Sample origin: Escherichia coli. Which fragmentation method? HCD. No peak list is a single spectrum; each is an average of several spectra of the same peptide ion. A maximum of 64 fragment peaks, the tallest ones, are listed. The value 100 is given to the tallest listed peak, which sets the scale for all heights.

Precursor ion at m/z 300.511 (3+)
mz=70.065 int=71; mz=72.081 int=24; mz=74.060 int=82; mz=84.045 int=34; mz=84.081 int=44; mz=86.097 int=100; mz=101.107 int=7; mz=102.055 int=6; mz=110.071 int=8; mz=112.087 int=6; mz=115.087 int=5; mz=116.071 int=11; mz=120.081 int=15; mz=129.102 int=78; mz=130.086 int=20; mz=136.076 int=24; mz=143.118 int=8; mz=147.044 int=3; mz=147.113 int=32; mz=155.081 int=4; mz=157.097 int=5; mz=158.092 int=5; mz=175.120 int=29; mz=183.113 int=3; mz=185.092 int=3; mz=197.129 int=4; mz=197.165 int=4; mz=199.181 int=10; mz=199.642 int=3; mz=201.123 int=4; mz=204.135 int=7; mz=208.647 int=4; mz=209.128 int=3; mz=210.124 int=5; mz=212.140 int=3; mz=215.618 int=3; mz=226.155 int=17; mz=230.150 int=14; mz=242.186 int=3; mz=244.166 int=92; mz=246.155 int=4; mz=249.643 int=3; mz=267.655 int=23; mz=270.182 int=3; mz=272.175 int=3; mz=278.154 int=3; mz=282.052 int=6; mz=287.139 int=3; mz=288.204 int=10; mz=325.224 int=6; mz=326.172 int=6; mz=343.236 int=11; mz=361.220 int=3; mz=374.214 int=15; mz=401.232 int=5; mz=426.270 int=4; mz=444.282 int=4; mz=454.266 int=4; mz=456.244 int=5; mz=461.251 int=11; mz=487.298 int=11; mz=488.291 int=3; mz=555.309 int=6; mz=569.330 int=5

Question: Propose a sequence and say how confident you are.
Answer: TTKLPDPK
Reliability: 99%
Close rivals: none in contention

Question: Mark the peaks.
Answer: 86.097 = imm(L/I), 244.166 = y2, 74.060 = y1^2, 129.102 = y1-H2O, 70.065 = imm(P), 84.081 = imm(K-NH3), 147.113 = y1, 130.086 = y1-NH3, 226.155 = y2-H2O, 230.150 = internal TK, 343.236 = internal TKL, 101.107 = imm(K), 326.172 = internal LPD, 325.224 = internal TKL-H2O, 456.244 = y4, 157.097 = b3-H2O^2, 569.330 = y5, 444.282 = b4, 454.266 = internal KLPD, 426.270 = b4-H2O, 242.186 = internal KL, 212.140 = internal TK-H2O, 185.092 = b2-H2O

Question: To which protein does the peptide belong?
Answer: UDP-N-acetylenolpyruvoylglucosamine reductase (murB, P08373), residues 215 to 222.

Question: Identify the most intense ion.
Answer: The ion at m/z 86.097 is imm(L/I), corresponding to the immonium ion of leucine or isoleucine.

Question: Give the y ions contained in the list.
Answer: y1, y2, y4 and y5.